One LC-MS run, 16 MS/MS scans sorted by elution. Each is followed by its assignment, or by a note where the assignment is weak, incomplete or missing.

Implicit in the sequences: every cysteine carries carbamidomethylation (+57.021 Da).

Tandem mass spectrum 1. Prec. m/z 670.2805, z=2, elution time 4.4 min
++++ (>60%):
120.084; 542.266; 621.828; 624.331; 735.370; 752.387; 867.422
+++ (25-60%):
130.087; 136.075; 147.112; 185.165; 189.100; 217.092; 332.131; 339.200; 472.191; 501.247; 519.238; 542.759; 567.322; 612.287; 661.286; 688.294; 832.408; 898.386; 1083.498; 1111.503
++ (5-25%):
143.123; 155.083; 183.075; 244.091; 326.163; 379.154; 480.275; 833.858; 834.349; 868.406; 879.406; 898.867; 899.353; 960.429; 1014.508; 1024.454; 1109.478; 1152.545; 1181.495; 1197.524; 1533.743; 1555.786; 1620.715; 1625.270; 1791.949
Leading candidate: ASS(+79.97)FDQGSSFVK - strong, 95%
Modifications: phosphorylation on S3 | Molecular formula: C55H83N14O23P | Calculated mass: 1338.5493 Da | Mass error: -2.1 ppm | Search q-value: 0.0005 | Order not shown by the fragments: A1-S2, S9-V11
Assignments: y1 +K = 147.112 | y4 +SFV = 480.275 | y5 +S = 567.322 | y6 +G = 624.331 | y7 +Q = 752.387 | y8 +D = 867.422 | y9 +F = 1014.508 | y10 +S(+79.97) = 1181.495 | y1-NH3 = 130.087 | y7-NH3 = 735.370 | y10-H3PO4 = 1083.498 | y10-H3PO4(2+) = 542.266 | prec-H2O(2+) = 661.286 | int. DQ = 244.091

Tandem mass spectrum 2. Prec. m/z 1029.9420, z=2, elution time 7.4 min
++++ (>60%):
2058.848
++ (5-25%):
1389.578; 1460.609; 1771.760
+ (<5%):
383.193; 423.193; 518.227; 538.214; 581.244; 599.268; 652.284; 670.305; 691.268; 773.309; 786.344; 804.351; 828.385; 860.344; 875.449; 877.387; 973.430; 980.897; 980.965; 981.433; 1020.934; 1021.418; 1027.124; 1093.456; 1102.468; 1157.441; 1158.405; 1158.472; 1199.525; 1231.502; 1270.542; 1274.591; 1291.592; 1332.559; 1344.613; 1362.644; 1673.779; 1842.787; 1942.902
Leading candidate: SEAPDVAGTEELSSES(+79.97)GSVK - weak, 40%; alternatively SEAPDVAGTEELSS(+79.97)ESGSVK - very weak, 30%; alternatively SEAPDVAGTEELSSESGS(+79.97)VK - very weak, 25%
Same sequence; the site is what is uncertain.
Assignments for the leading candidate: y7 = 773.309 | y8 +S = 860.344 | y9 +L = 973.430 | y10 +E = 1102.468 | y11 +E = 1231.502 | y12 +T = 1332.559 | y13 +G = 1389.578 | y14 +A = 1460.609 | y17 +PDV = 1771.760 | y18 +A = 1842.787 | b6 = 599.268 | b7 +A = 670.305 | b9 +GT = 828.385 | b12 +EEL = 1199.525 | y9-H3PO4 = 875.449 | y13-H3PO4 = 1291.592 | y14-H3PO4 = 1362.644 | y17-H3PO4 = 1673.779 | y17-H2O(2+) = 877.387 | b7-H2O = 652.284 | prec-H3PO4(2+) = 980.965 | prec-H2O(2+) = 1020.934 | prec-NH3(2+) = 1021.418 | int. APDV = 383.193

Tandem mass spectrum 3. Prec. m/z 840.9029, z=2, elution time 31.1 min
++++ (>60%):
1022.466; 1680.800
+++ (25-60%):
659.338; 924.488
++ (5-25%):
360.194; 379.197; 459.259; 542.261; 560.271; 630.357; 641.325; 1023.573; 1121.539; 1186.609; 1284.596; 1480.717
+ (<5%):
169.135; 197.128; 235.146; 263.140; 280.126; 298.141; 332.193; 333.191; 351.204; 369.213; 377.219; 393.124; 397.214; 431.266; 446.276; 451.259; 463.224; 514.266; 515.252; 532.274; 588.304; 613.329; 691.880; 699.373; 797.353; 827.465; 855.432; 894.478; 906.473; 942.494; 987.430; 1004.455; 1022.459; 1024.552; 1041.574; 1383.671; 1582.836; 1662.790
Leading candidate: EAPVYVPQS(+79.97)PSLTGR - very strong, 99%
Modifications: phosphorylation on S9 | Molecular formula: C71H114N19O26P | Calculated mass: 1679.7920 Da | Mass error: -0.4 ppm | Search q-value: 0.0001 | Order not shown by the fragments: E1-A2, P7-Q8, P10-S11, T13-R15
Assignments: y3 +TGR = 333.191 | y4 +L = 446.276 | y6 +PS = 630.357 | y7 +S(+79.97) = 797.353 | y9 +PQ = 1022.466 | y10 +V = 1121.539 | y11 +Y = 1284.596 | y12 +V = 1383.671 | y13 +P = 1480.717 | b3 +EAP = 298.141 | b4 +V = 397.214 | b5 +Y = 560.271 | b6 +V = 659.338 | y6-NH3 = 613.329 | y7-H3PO4 = 699.373 | y9-H3PO4 = 924.488 | y9-H2O = 1004.455 | y10-H3PO4 = 1023.573 | y11-H3PO4 = 1186.609 | y13-H3PO4(2+) = 691.880 | b3-H2O = 280.126 | b4-H2O = 379.197 | b5-H2O = 542.261 | b6-H2O = 641.325 | a4 = 369.213 | a5 = 532.274 | prec = 1680.800 | int. PV-CO = 169.135 | int. PV = 197.128 | int. VY-CO = 235.146 | int. VY = 263.140 | int. PVY = 360.194 | int. PVYV = 459.259

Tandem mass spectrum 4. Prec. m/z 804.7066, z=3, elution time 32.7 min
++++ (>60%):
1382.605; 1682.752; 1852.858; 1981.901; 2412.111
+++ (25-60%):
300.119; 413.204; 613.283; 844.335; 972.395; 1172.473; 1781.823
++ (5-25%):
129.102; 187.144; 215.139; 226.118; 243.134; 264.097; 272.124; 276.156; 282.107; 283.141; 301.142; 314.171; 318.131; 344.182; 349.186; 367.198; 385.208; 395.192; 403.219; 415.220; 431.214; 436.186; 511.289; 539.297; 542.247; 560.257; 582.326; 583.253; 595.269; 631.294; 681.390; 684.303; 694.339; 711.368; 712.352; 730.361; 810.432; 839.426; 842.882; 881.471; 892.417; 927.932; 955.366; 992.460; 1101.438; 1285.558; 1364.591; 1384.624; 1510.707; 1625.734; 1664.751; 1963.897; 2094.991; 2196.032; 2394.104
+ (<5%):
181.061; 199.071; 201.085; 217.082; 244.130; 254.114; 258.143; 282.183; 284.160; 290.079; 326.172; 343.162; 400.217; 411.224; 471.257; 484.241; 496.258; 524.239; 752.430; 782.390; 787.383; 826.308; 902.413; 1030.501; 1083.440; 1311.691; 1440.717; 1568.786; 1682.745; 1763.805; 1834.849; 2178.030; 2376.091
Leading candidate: ESTLEAVGDKPLAEQCTFCEK - very strong, 99%
Modifications: only the fixed ones | Molecular formula: C101H162N26O38S2 | Calculated mass: 2411.0985 Da | Mass error: -0.2 ppm | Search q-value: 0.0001 | Order not shown by the fragments: E1-S2, E20-K21
Assignments: y2 +EK = 276.156 | y3 +C = 436.186 | y4 +F = 583.253 | y5 +T = 684.303 | y6 +C = 844.335 | y7 +Q = 972.395 | y8 +E = 1101.438 | y9 +A = 1172.473 | y10 +L = 1285.558 | y11 +P = 1382.605 | y12 +K = 1510.707 | y13 +D = 1625.734 | y14 +G = 1682.752 | y15 +V = 1781.823 | y16 +A = 1852.858 | y17 +E = 1981.901 | y18 +L = 2094.991 | y19 +T = 2196.032 | b2 +ES = 217.082 | b3 +T = 318.131 | b4 +L = 431.214 | b5 +E = 560.257 | b6 +A = 631.294 | b7 +V = 730.361 | b8 +G = 787.383 | b9 +D = 902.413 | b10 +K = 1030.501 | b13 +PLA = 1311.691 | b14 +E = 1440.717 | b15 +Q = 1568.786 | y1-H2O = 129.102 | y2-H2O = 258.143 | y7-NH3 = 955.366 | y11-H2O = 1364.591 | y14-H2O = 1664.751 | y15-H2O = 1763.805 | y16-H2O = 1834.849 | y17-H2O = 1963.897 | y19-H2O = 2178.030 | b2-H2O = 199.071 | b3-H2O = 300.119 | b4-H2O = 413.204 | b5-H2O = 542.247 | b6-H2O = 613.283 | b7-H2O = 712.352 | a4 = 403.219 | prec = 2412.111 | int. TL-CO = 187.144 | int. EA = 201.085 | int. TL = 215.139 | int. LE = 243.134 | int. DK = 244.130 | int. VGD = 272.124 | int. PLA = 282.183 | int. CE = 290.079 | int. LEA = 314.171 | int. TLE-H2O = 326.172 | int. AVGD = 343.162 | int. TLE = 344.182 | int. VGDK = 400.217 | int. PLAE = 411.224 | int. TLEA = 415.220

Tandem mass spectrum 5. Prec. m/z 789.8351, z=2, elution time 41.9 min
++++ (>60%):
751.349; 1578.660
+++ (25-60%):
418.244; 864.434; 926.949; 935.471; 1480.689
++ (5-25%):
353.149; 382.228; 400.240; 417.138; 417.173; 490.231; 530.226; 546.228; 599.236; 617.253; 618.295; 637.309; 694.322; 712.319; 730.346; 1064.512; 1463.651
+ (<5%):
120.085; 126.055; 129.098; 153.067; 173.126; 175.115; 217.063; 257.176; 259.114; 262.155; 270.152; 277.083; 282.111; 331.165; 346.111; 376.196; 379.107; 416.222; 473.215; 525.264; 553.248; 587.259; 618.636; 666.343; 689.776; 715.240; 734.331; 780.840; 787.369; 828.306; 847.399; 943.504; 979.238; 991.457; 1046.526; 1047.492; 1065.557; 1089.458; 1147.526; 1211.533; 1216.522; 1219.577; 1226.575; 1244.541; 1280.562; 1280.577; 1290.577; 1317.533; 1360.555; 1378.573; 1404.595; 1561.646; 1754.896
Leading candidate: SLS(+79.97)M(+15.99)EALGGFNNSR - strong, 90%; alternatively S(+79.97)LSM(+15.99)EALGGFNNSR - very weak, 10%
Same sequence; the site is what is uncertain.
Modifications: phosphorylation on S3 and oxidation on M4 | Molecular formula: C61H100N19O26PS | Calculated mass: 1577.6545 Da | Mass error: +0.7 ppm | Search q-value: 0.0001 | Order not shown by the fragments: S1-L2, S13-R14
Assignments for the leading candidate: y2 +SR = 262.155 | y3 +N = 376.196 | y4 +N = 490.231 | y5 +F = 637.309 | y6 +G = 694.322 | y7 +G = 751.349 | y8 +L = 864.434 | y9 +A = 935.471 | y10 +E = 1064.512 | y11 +M(+15.99) = 1211.533 | y12 +S(+79.97) = 1378.573 | y12(2+) = 689.776 | b6 = 715.240 | b7 +L = 828.306 | b12 = 1317.533 | y4-NH3 = 473.215 | y7-NH3 = 734.331 | y8-NH3 = 847.399 | y10-NH3 = 1047.492 | y12-H3PO4 = 1280.562 | y12-H2O = 1360.555 | b4-H3PO4 = 417.173 | b5-H3PO4 = 546.228 | b6-H3PO4 = 617.253 | b7-H3PO4 = 730.346 | b8-H3PO4 = 787.369 | b10-H3PO4 = 991.457 | a2 = 173.126 | prec-H2O(2+) = 780.840 | prec = 1578.660 | int. M(+15.99)E = 277.083

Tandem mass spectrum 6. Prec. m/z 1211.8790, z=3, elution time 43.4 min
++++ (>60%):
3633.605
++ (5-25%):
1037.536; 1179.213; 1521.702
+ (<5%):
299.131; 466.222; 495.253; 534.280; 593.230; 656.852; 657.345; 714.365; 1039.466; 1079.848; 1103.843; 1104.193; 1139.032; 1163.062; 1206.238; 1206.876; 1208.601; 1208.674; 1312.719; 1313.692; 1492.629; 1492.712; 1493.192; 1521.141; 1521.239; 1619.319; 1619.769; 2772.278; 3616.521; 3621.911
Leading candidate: TGS(+79.97)APVGPDSSTGYSLNGNYNSDFKPSAGAVAEAHK - weak, 50%; alternatively T(+79.97)GSAPVGPDSSTGYSLNGNYNSDFKPSAGAVAEAHK - very weak, 35%
Same sequence; the site is what is uncertain.
Assignments for the leading candidate: y11 = 1037.536 | y13(2+) +FK = 656.852 | y14(2+) +D = 714.365 | y22(2+) = 1139.032 | y27 = 2772.278 | b6 = 593.230 | b4-H3PO4 = 299.131 | b6-H3PO4 = 495.253 | b12-H3PO4 = 1039.466 | prec-H3PO4(3+) = 1179.213 | prec = 3633.605

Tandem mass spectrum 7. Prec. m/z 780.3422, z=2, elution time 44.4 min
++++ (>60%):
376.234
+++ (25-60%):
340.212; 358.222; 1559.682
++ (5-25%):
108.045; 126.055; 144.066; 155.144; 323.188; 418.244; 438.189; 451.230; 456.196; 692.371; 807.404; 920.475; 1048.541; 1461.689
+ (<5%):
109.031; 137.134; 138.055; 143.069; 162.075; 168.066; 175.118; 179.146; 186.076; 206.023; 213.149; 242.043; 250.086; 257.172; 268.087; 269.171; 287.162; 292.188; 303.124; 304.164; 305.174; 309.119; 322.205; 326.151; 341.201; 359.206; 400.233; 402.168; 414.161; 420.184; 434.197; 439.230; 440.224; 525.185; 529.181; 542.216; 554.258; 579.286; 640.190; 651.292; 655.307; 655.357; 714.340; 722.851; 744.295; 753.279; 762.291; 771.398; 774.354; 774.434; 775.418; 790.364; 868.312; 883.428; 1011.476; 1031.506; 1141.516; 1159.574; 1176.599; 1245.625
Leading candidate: S(+79.97)ESQQLDLQFER - weak, 50%; alternatively SES(+79.97)QQLDLQFER - weak, 45%
Same sequence; the site is what is uncertain.
Assignments for the leading candidate: y1 +R = 175.118 | y2 +E = 304.164 | y3 +F = 451.230 | y4 +Q = 579.286 | y5 +L = 692.371 | y6 +D = 807.404 | y7 +L = 920.475 | y8 +Q = 1048.541 | y9 +Q = 1176.599 | b5 = 640.190 | b6 +L = 753.279 | b7 +D = 868.312 | y3-NH3 = 434.197 | y6-NH3 = 790.364 | y8-NH3 = 1031.506 | y9-NH3 = 1159.574 | y10-H2O = 1245.625 | b4-H3PO4 = 414.161 | b5-H3PO4 = 542.216 | b6-H3PO4 = 655.307 | b8-H3PO4 = 883.428 | b9-H3PO4 = 1011.476

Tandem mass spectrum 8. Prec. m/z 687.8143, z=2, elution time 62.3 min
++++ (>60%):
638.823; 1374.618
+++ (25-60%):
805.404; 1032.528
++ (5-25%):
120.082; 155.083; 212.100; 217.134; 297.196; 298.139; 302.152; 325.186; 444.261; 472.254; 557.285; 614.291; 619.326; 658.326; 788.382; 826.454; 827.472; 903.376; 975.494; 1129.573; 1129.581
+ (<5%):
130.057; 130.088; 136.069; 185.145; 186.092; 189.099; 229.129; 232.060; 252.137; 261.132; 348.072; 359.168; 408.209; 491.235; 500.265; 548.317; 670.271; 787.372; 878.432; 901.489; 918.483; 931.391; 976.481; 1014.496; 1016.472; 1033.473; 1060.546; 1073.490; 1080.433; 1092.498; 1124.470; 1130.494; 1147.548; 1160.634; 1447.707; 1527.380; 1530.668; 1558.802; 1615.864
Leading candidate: FPGGLFTGGQAS(+79.97)R - very strong, 98%
Modifications: phosphorylation on S12 | Molecular formula: C58H88N17O20P | Calculated mass: 1373.6129 Da | Mass error: +0.8 ppm | Order not shown by the fragments: T7-R13
Assignments: y8 = 903.376 | y9 +L = 1016.472 | y10 +G = 1073.490 | y11 +G = 1130.494 | y12(2+) +P = 614.291 | b3 +FPG = 302.152 | b4 +G = 359.168 | b5 +L = 472.254 | b6 +F = 619.326 | y5-H3PO4 = 500.265 | y6-H3PO4 = 557.285 | y7-H3PO4 = 658.326 | y8-H3PO4 = 805.404 | y9-H3PO4 = 918.483 | y10-H3PO4 = 975.494 | y11-H3PO4 = 1032.528 | y12-H3PO4 = 1129.573 | a2 = 217.134 | a5 = 444.261 | prec-H3PO4(2+) = 638.823 | prec = 1374.618 | int. PG = 155.083 | int. PGGL = 325.186 | imm F = 120.082

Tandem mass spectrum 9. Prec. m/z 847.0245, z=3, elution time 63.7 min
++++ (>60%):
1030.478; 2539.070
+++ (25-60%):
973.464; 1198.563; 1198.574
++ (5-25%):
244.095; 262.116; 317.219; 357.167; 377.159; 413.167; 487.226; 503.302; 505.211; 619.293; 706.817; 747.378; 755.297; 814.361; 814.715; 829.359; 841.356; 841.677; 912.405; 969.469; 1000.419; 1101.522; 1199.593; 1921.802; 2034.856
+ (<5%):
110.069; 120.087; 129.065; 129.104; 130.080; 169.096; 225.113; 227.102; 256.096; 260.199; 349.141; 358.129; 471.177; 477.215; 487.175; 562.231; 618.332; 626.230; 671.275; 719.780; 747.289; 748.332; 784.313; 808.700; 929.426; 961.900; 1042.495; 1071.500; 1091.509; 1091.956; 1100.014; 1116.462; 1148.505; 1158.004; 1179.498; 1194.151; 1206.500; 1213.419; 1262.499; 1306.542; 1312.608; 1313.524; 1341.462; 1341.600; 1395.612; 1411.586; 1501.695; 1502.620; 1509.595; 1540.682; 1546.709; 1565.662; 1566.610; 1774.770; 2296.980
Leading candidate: GADGGFIM(+15.99)SAS(+79.97)HNPAGPEEDWGIK - weak, 55%; alternatively GADGGFIM(+15.99)S(+79.97)ASHNPAGPEEDWGIK - weak, 40%
Same sequence; the site is what is uncertain.
Assignments for the leading candidate: y2 +IK = 260.199 | y3 +G = 317.219 | y4 +W = 503.302 | y5 +D = 618.332 | y6 +E = 747.378 | y8 +PE = 973.464 | y8(2+) = 487.226 | y9 +G = 1030.478 | y10 +A = 1101.522 | y11 +P = 1198.574 | y12 +N = 1312.608 | y16 = 1774.770 | y17 +M(+15.99) = 1921.802 | y18 +I = 2034.856 | y21(2+) +GGF = 1148.505 | b2 +GA = 129.065 | b3 +D = 244.095 | b5 +GG = 358.129 | b6 +F = 505.211 | b14(2+) = 719.780 | b15 +A = 1509.595 | b15(2+) = 755.297 | b16 +G = 1566.610 | y1-H2O = 129.104 | y17-H3PO4(2+) = 912.405 | y19-H3PO4(2+) = 1042.495 | b15-H3PO4 = 1411.586 | b16-CH4SO = 1502.620 | b17-H3PO4 = 1565.662 | prec-H3PO4(3+) = 814.361 | prec-NH3(3+) = 841.356 | prec = 2539.070 | int. PA = 169.096 | int. PE = 227.102 | int. GPEE = 413.167 | int. PEED = 471.177 | imm H = 110.069

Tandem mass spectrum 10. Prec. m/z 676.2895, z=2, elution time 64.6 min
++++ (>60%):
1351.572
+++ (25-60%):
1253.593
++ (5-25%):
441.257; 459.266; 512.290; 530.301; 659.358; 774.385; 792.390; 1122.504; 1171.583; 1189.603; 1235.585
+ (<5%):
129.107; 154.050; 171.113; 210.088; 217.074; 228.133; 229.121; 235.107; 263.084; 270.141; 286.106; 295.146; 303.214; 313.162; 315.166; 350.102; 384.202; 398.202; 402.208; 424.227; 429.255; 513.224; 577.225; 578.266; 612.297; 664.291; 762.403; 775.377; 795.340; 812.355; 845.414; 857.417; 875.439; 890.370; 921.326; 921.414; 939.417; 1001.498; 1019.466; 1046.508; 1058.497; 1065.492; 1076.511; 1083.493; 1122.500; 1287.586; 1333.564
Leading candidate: LGGSM(+15.99)DFASS(+79.97)RK - weak, 60%; alternatively LGGSM(+15.99)DFAS(+79.97)SRK - very weak, 30%
Same sequence; the site is what is uncertain.
Assignments for the leading candidate: y2 +RK = 303.214 | y7 = 890.370 | b2 +LG = 171.113 | b3 +G = 228.133 | b4 +S = 315.166 | b6 +M(+15.99)D = 577.225 | b8 +FA = 795.340 | y4-H3PO4 = 459.266 | y5-H3PO4 = 530.301 | y7-H3PO4 = 792.390 | y8-H3PO4 = 939.417 | y10-H3PO4 = 1083.493 | b5-CH4SO = 398.202 | prec = 1351.572

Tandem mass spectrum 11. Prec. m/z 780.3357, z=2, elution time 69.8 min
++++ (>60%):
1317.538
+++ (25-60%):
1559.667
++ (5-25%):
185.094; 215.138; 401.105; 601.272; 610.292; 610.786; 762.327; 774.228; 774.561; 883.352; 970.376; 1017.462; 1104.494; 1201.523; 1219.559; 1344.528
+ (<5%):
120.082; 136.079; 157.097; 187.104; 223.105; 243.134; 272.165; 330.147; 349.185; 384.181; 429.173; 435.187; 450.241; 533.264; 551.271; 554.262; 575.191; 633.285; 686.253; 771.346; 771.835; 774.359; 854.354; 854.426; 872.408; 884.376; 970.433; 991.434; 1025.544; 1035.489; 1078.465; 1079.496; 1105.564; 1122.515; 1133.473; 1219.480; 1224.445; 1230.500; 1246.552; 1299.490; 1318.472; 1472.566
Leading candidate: EIPSYSSFTSFS(+79.97)K - moderate, 70%; alternatively EIPSYSSFTS(+79.97)FSK - very weak, 20%
Same sequence; the site is what is uncertain.
Assignments for the leading candidate: y7 = 883.352 | y8 +S = 970.376 | y9 +Y = 1133.473 | y11 +PS = 1317.538 | b2 +EI = 243.134 | b11 = 1246.552 | y4-H3PO4 = 450.241 | y8-H3PO4 = 872.408 | y9-H3PO4 = 1035.489 | y10-H3PO4 = 1122.515 | y11-H3PO4 = 1219.559 | y11-H3PO4(2+) = 610.292 | a2 = 215.138 | prec-H2O(2+) = 771.346 | prec-NH3(2+) = 771.835 | prec = 1559.667 | int. PSYS = 435.187 | imm F = 120.082

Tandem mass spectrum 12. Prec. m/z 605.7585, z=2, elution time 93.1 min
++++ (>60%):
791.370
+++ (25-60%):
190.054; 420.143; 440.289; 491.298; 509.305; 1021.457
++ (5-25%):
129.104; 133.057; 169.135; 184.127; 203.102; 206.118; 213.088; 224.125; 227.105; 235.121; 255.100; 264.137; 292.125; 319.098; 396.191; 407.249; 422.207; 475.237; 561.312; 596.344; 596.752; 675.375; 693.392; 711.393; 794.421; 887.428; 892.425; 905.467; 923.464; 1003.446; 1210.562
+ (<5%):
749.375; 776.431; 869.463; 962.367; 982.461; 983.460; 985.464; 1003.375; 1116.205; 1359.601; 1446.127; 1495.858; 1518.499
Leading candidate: (+42.01)-M(+15.99)ETPSS(+79.97)PPVK - strong, 95%
Modifications: acetylation on the N-terminus, oxidation on M1 and phosphorylation on S6 | Molecular formula: C48H80N11O21PS | Calculated mass: 1209.4989 Da | Mass error: +3.0 ppm | Order not shown by the fragments: P4-S6, P7-K10
Assignments: y4 = 440.289 | y7 +PSS(+79.97) = 791.370 | y7(2+) = 396.191 | y8 +T = 892.425 | y9 +E = 1021.457 | b1 +(+42.01)-M(+15.99) = 190.054 | b2 +E = 319.098 | b3 +T = 420.143 | y1-H2O = 129.104 | y5-H3PO4 = 509.305 | y6-H3PO4 = 596.344 | y7-H3PO4 = 693.392 | y9-H2O = 1003.446 | b2-CH4SO = 255.100 | prec-H2O(2+) = 596.752

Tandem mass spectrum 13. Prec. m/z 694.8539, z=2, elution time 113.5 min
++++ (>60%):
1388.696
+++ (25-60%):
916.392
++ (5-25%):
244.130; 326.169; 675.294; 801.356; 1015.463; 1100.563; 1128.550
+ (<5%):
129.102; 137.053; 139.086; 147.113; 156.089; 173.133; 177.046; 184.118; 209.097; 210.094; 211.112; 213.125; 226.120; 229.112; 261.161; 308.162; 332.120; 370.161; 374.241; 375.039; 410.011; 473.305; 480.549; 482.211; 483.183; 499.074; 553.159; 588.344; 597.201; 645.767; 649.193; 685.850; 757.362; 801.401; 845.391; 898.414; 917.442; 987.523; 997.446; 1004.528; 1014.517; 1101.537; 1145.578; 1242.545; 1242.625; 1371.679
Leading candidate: DALRETDDVLNK - moderate, 75%; alternatively DKTGQGVDDVLNK - very weak, 5%
More than one peptide fits the precursor and some of the fragments.
Assignments for the leading candidate: y1 +K = 147.113 | y2 +N = 261.161 | y3 +L = 374.241 | y4 +V = 473.305 | y5 +D = 588.344 | b8 = 916.392 | b9 +V = 1015.463 | b10 +L = 1128.550 | y1-H2O = 129.102 | y2-NH3 = 244.130 | b9-H2O = 997.446 | a10 = 1100.563 | prec-H2O(2+) = 685.850 | prec = 1388.696

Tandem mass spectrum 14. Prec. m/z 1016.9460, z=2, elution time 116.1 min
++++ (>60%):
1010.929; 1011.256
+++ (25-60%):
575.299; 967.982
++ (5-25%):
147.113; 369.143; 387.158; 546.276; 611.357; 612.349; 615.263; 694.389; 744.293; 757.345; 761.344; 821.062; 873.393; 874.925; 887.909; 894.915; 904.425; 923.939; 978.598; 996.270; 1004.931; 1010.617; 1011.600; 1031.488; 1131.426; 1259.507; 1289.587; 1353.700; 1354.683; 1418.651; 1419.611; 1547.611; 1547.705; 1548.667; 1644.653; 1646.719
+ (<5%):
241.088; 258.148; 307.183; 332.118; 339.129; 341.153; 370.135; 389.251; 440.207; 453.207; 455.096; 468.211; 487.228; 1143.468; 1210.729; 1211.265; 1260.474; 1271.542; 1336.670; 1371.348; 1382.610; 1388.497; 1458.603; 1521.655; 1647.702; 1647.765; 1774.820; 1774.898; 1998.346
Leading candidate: EEQVEEEEQEQAGEIEK - very strong, 99%
Modifications: none | Molecular formula: C82H129N21O39 | Calculated mass: 2031.8757 Da | Mass error: +0.9 ppm | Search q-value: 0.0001 | Order not shown by the fragments: V4-E5, Q9-E10, Q11-A12, G13-E14, I15-E16
Assignments: y1 +K = 147.113 | y5 = 575.299 | y9 = 1031.488 | y11 +EE = 1289.587 | y12 +E = 1418.651 | y14 +VE = 1646.719 | y15 +Q = 1774.820 | y15(2+) = 887.909 | b3 +EEQ = 387.158 | b5 +VE = 615.263 | b6 +E = 744.293 | b10 = 1259.507 | b12 +QA = 1458.603 | b14 +GE = 1644.653 | y2-H2O = 258.148 | b3-H2O = 369.143 | b4-H2O = 468.211

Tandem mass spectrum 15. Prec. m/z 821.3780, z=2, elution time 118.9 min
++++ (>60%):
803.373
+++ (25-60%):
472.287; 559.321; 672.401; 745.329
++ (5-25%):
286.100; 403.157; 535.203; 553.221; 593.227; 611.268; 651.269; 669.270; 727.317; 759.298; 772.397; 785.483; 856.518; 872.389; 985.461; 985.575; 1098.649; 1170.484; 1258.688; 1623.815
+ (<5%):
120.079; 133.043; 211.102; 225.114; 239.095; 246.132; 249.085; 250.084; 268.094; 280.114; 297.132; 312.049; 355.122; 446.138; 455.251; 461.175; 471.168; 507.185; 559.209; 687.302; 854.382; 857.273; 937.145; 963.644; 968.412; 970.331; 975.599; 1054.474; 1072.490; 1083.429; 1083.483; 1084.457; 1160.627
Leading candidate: S(+79.97)SECLEALLSPSIR - moderate, 75%; alternatively SS(+79.97)ECLEALLSPSIR - very weak, 25%
Same sequence; the site is what is uncertain.
Assignments for the leading candidate: y4 = 472.287 | y5 +S = 559.321 | y6 +L = 672.401 | y7 +L = 785.483 | y8 +A = 856.518 | y9 +E = 985.575 | y10 +L = 1098.649 | y11 +C = 1258.688 | b7 = 857.273 | b9 +LL = 1083.429 | b10 +S = 1170.484 | b3-H3PO4 = 286.100 | b4-H3PO4 = 446.138 | b5-H3PO4 = 559.209 | b7-H3PO4 = 759.298 | b8-H3PO4 = 872.389 | b9-H3PO4 = 985.461 | b10-H3PO4 = 1072.490 | prec-H3PO4(2+) = 772.397 | imm C(cam) = 133.043

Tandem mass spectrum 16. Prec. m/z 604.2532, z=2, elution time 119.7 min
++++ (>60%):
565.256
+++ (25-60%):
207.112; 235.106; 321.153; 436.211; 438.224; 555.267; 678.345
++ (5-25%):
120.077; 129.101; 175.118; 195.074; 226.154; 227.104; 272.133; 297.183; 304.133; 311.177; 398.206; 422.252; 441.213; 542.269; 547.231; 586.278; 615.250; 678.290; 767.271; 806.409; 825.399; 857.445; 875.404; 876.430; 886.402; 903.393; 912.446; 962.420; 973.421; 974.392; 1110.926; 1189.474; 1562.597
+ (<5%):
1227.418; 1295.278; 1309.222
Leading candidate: SFS(+79.97)QIESSSR - very strong, 98%
Modifications: phosphorylation on S3 | Molecular formula: C46H75N14O22P | Calculated mass: 1206.4918 Da | Mass error: +0.0 ppm | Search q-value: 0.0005 | Order not shown by the fragments: S1-F2
Assignments: y1 +R = 175.118 | y4 +SSS = 436.211 | y5 +E = 565.256 | y6 +I = 678.345 | y7 +Q = 806.409 | b2 +SF = 235.106 | y8-H3PO4 = 875.404 | b3-H3PO4 = 304.133 | a2 = 207.112 | prec-H3PO4(2+) = 555.267

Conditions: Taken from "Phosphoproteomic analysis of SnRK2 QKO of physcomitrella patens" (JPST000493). Recorded for this sample: organism: Physcomitrella patens. The enzyme used for digestion was trypsin. Run on TripleTOF 5600.